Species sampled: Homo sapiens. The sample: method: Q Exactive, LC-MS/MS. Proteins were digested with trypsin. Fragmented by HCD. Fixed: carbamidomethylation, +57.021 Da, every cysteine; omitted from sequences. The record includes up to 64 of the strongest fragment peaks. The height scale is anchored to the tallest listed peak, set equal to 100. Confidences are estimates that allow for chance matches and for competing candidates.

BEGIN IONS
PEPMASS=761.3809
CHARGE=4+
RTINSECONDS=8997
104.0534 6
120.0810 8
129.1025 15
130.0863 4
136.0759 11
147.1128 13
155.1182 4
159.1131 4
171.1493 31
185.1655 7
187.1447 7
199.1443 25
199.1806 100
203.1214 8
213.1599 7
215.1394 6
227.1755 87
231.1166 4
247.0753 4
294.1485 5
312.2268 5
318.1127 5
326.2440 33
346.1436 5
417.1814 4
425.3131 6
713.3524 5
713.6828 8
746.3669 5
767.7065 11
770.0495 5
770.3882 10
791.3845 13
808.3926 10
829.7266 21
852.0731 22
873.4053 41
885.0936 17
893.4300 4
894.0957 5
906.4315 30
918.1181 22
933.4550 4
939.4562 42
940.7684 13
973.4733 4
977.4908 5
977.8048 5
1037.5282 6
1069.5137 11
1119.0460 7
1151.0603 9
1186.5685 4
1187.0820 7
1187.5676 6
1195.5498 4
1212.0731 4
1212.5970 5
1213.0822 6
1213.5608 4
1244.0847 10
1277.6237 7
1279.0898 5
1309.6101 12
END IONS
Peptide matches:
1) IIVVMDAYGSELVERGQRCGVEVTSM[Oxidation]K [90%]
Molecular formula: C128H216N36O43S3; Theoretical neutral mass: 3041.4984 Da; Mass error: -1.3 ppm; Bonds covered: 9 of 26; Neutral mass: 3041.494 Da; Residues the ladder does not order: G9-S25
Identified fragments:
147.1128  y1 +K
294.1485  y2 +M[Oxidation]
1069.5137  y19++
713.3524  y19+++
1151.0603  y20++ +Y
767.7065  y20+++
1186.5685  y21++ +A
791.3845  y21+++
1244.0847  y22++ +D
829.7266  y22+++
1309.6101  y23++ +M
873.4053  y23+++
906.4315  y24+++ +V
939.4562  y25+++ +V
227.1755  b2 +II
326.2440  b3 +V
425.3131  b4 +V
129.1025  y1-H2O
130.0863  y1-NH3
1037.5282  y19-CH4SO++
199.1806  a2
171.1493  VV-CO internal
185.1655  IV-CO internal
199.1443  VV internal
203.1214  VM-CO internal
213.1599  IV internal
231.1166  VM internal
247.0753  MD internal
312.2268  IVV internal
318.1127  MDA internal
346.1436  VMD internal
417.1814  VMDA internal
104.0534  immonium M
136.0759  immonium Y
713.6828  y19+++ isotope